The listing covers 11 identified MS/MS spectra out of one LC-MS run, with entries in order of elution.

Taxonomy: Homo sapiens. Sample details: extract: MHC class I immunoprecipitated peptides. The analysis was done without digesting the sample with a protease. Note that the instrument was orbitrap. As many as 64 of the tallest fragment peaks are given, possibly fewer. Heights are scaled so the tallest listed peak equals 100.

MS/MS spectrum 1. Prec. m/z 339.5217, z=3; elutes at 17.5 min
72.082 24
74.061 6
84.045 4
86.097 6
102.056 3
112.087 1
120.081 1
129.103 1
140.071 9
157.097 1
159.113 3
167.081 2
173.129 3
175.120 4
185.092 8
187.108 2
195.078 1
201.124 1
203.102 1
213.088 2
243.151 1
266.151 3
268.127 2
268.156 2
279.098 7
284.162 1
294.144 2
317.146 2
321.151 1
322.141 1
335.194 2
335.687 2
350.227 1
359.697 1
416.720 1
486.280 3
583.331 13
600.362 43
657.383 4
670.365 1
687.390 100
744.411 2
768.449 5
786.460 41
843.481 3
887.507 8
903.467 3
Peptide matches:
1. ETVSPTRAR: 99%
Modifications: none; Molecular formula: C41H73N15O15; Matched intensity: 85%; Cleavages seen: 5 of 8
Labelled peaks: 175.120 [y1], 600.362 [y5], 687.390 [y6], 786.460 [y7], 887.507 [y8], 486.280 [y4-NH3], 243.151 [y4-H2O^2], 583.331 [y5-NH3], 670.365 [y6-NH3], 335.194 [y6-H2O^2], 335.687 [y6-NH3^2], 768.449 [y7-H2O], 213.088 [b2-H2O], 102.056 [a1], 203.102 [a2], 157.097 [int SP-CO], 159.113 [int VS-CO], 167.081 [int SP-H2O], 173.129 [int TV-CO], 185.092 [int SP], 187.108 [int VS], 201.124 [int TV], 266.151 [int VSP-H2O], 284.162 [int VSP], 72.082 [imm V], 74.061 [imm T], 84.045 [imm E-H2O], 112.087 [imm R-NH3]

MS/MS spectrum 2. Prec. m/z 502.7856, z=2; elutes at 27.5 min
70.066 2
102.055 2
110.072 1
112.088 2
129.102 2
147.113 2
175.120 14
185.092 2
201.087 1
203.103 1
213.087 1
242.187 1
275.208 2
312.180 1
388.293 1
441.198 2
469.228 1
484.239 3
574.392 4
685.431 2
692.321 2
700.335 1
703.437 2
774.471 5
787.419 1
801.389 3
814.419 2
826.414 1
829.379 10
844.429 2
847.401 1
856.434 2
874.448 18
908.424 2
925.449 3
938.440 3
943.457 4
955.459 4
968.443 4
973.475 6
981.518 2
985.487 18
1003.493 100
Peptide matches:
1. ETAESVLKK: 90%
Modifications: none; Molecular formula: C43H77N11O16; Matched intensity: 10%; Cleavages seen: 6 of 8
Labelled peaks: 147.113 [y1], 275.208 [y2], 388.293 [y3], 574.392 [y5], 703.437 [y6], 774.471 [y7], 129.102 [y1-H2O], 685.431 [y6-H2O], 213.087 [b2-H2O], 102.055 [a1], 203.103 [a2]

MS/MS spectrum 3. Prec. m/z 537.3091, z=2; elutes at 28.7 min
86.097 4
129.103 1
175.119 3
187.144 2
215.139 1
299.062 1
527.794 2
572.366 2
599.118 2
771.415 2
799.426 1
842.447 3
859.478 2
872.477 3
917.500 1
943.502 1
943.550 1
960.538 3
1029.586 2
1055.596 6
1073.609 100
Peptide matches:
1. LTASEIRQR: 99%
Modifications: none; Molecular formula: C44H80N16O15; Matched intensity: 83%; Cleavages seen: 3 of 8
Labelled peaks: 175.119 [y1], 572.366 [y4], 859.478 [y7], 215.139 [b2], 771.415 [y6-NH3], 842.447 [y7-NH3], 943.502 [y8-NH3], 187.144 [a2], 1073.609 [prec], 86.097 [imm L/I]

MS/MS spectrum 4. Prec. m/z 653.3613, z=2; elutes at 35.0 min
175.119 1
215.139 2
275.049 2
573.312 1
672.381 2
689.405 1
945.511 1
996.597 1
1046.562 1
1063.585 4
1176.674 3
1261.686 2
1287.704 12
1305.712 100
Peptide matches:
1. EITSSVVASRTR: 90%
Modifications: none; Molecular formula: C53H96N18O20; Matched intensity: 87%; Cleavages seen: 4 of 11
Labelled peaks: 175.119 [y1], 689.405 [y6], 1063.585 [y10], 1176.674 [y11], 573.312 [y5-NH3], 672.381 [y6-NH3], 945.511 [y9-NH3], 1046.562 [y10-NH3], 215.139 [a2], 1305.712 [prec]

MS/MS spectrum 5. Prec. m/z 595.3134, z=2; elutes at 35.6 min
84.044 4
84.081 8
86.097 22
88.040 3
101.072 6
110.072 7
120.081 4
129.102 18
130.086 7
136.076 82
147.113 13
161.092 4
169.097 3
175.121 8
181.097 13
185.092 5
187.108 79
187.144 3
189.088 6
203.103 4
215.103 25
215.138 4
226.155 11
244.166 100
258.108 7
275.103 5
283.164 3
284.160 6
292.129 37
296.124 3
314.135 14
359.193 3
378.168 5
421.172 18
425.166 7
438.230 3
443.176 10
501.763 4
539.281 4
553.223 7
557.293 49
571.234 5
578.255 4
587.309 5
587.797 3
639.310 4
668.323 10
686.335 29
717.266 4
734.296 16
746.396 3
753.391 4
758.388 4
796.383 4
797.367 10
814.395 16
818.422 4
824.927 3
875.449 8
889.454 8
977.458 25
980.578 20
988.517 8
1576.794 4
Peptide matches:
1. STIAHEIYQK: 90%
Modifications: none; Molecular formula: C53H84N14O17; Matched intensity: 23%; Cleavages seen: 4 of 9
Labelled peaks: 147.113 [y1], 438.230 [y3], 189.088 [b2], 639.310 [b6], 129.102 [y1-H2O], 130.086 [y1-NH3], 284.160 [b3-H2O], 161.092 [a2], 84.044 [imm E-H2O], 84.081 [imm K-NH3], 86.097 [imm L/I], 101.072 [imm Q], 110.072 [imm H], 136.076 [imm Y]
Probable second peptide in the scan: DVYQEPTDPK (2+), giving 215.103 [b2], 244.166 [y2], 359.193 [y3], 378.168 [b3], 557.293 [y5], 686.335 [y6], 814.395 [y7], 977.458 [y8]

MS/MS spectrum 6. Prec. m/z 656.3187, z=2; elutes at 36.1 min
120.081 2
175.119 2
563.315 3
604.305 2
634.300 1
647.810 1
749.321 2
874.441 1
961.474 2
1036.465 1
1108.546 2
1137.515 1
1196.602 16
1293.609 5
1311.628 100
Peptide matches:
1. DAFSGRDSSITR: 90%
Modifications: none; Molecular formula: C53H86N18O21; Matched intensity: 95%; Cleavages seen: 5 of 11
Labelled peaks: 175.119 [y1], 563.315 [y5], 1196.602 [y11], 634.300 [b6], 749.321 [b7], 1036.465 [b10], 1137.515 [b11], 874.441 [y8-NH3], 961.474 [y9-NH3], 1108.546 [y10-NH3], 647.810 [prec-NH3^2], 1311.628 [prec], 120.081 [imm F]

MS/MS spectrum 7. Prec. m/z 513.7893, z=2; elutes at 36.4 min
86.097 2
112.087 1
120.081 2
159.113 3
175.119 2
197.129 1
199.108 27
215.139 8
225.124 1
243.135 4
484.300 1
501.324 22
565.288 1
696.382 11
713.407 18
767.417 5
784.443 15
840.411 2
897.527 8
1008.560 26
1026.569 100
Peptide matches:
1. EIAPDIRGR: 99%
Modifications: none; Molecular formula: C43H75N15O14; Matched intensity: 76%; Cleavages seen: 5 of 8
Labelled peaks: 175.119 [y1], 501.324 [y4], 713.407 [y6], 784.443 [y7], 897.527 [y8], 243.135 [b2], 484.300 [y4-NH3], 696.382 [y6-NH3], 767.417 [y7-NH3], 225.124 [b2-H2O], 215.139 [a2], 1026.569 [prec], 86.097 [imm L/I], 112.087 [imm R-NH3]

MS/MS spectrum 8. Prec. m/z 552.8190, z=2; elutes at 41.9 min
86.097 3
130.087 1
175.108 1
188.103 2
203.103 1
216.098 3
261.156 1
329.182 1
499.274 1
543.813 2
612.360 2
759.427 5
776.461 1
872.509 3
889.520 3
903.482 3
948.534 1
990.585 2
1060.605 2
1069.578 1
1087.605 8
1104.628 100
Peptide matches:
1. NTLFIQRGR: 90%
Modifications: none; Molecular formula: C48H81N17O13; Matched intensity: 84%; Cleavages seen: 3 of 8
Labelled peaks: 990.585 [y8], 216.098 [b2], 329.182 [b3], 499.274 [y4-NH3], 612.360 [y5-NH3], 759.427 [y6-NH3], 872.509 [y7-NH3], 188.103 [a2], 543.813 [prec-H2O^2], 1104.628 [prec], 86.097 [imm L/I]

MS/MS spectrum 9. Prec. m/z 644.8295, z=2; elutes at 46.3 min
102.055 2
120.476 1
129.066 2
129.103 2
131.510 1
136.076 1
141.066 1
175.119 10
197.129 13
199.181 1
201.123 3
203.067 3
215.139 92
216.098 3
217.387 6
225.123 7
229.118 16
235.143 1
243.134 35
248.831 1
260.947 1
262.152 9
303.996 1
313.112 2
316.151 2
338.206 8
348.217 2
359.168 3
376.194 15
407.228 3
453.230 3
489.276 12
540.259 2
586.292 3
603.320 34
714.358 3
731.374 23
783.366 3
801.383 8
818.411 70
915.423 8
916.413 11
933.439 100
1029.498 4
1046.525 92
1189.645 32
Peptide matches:
1. EILDSQNLNSR: 99%
Modifications: none; Molecular formula: C52H89N17O21; Matched intensity: 88%; Cleavages seen: 9 of 10
Labelled peaks: 175.119 [y1], 262.152 [y2], 376.194 [y3], 489.276 [y4], 603.320 [y5], 731.374 [y6], 818.411 [y7], 933.439 [y8], 1046.525 [y9], 243.134 [b2], 359.168 [y3-NH3], 586.292 [y5-NH3], 714.358 [y6-NH3], 801.383 [y7-NH3], 915.423 [y8-H2O], 916.413 [y8-NH3], 1029.498 [y9-NH3], 225.123 [b2-H2O], 338.206 [b3-H2O], 453.230 [b4-H2O], 102.055 [a1], 215.139 [a2], 201.123 [int LD-CO], 203.067 [int DS], 216.098 [int SQ], 229.118 [int LD], 316.151 [int LDS]

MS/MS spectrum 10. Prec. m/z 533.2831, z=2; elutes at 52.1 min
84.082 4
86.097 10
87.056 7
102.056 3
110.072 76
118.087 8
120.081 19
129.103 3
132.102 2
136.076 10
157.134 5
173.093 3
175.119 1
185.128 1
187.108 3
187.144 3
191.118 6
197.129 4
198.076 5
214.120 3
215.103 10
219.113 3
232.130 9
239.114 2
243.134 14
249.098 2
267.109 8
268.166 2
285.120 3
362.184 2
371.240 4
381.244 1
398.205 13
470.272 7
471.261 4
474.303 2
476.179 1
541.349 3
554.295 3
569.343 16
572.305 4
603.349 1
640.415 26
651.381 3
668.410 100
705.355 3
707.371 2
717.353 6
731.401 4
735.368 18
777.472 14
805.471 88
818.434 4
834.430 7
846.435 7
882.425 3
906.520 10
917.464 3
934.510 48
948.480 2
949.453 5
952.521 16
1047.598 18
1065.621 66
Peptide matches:
1. KLNDTYVNV: 90%
Modifications: none; Molecular formula: C47H76N12O16; Matched intensity: 14%; Cleavages seen: 5 of 8
Labelled peaks: 118.087 [y1], 232.130 [y2], 471.261 [b4], 572.305 [b5], 735.368 [b6], 834.430 [b7], 948.480 [b8], 214.120 [y2-H2O], 215.103 [y2-NH3], 554.295 [b5-H2O], 717.353 [b6-H2O], 707.371 [a6], 84.082 [imm K-NH3], 86.097 [imm L/I], 87.056 [imm N], 136.076 [imm Y]

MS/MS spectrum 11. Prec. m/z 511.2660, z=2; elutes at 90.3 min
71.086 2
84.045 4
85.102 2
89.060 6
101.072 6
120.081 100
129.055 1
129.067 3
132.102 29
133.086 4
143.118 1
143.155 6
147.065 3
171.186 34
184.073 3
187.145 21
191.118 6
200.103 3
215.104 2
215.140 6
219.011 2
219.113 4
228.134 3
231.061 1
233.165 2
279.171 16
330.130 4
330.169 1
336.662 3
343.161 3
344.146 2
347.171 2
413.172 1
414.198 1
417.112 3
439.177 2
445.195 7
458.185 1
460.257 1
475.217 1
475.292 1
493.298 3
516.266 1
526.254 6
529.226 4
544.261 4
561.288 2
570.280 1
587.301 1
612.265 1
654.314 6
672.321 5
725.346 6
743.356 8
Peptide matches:
1. TLDDVQAFL: 99%
Modifications: none; Molecular formula: C46H72N10O16; Matched intensity: 74%; Cleavages seen: 7 of 8
Labelled peaks: 132.102 [y1], 279.171 [y2], 215.140 [b2], 330.169 [b3], 445.195 [b4], 544.261 [b5], 672.321 [b6], 743.356 [b7], 460.257 [y4-H2O], 526.254 [b5-H2O], 654.314 [b6-H2O], 725.346 [b7-H2O], 187.145 [a2], 516.266 [a5], 191.118 [int AF-CO], 200.103 [int QA], 215.104 [int DV], 219.113 [int AF], 228.134 [int VQ], 231.061 [int DD], 330.130 [int DDV], 343.161 [int DVQ], 344.146 [int LDD], 347.171 [int QAF], 414.198 [int DVQA], 84.045 [imm Q-NH3], 101.072 [imm Q], 120.081 [imm F]